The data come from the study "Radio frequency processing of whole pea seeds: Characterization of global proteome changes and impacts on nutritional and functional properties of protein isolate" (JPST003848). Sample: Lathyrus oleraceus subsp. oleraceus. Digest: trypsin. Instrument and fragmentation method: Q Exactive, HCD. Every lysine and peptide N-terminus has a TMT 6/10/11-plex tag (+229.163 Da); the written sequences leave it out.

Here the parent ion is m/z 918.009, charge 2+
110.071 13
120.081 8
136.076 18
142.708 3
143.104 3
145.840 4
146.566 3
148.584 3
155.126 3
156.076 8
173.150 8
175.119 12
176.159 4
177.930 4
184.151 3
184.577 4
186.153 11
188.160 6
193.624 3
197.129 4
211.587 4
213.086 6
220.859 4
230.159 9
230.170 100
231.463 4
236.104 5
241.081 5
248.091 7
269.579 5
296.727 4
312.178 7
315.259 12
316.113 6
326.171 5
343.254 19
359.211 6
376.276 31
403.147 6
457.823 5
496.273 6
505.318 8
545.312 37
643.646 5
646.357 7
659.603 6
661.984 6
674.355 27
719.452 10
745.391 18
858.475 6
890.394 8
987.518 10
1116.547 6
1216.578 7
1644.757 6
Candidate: LSDEAIEETLEK (confidence 99%)
PTMs: only the fixed ones | Explained intensity: 54% | Bonds covered: 9 of 11
Peak identities:
- 376.276: y1
- 505.318: y2
- 719.452: y4
- 343.254: b1
- 545.312: b3
- 674.355: b4
- 745.391: b5
- 858.475: b6
- 987.518: b7
- 315.259: a1
- 646.357: a4
- 316.113: int. DEA
- 403.147: int. SDEA
- 230.170: intact tag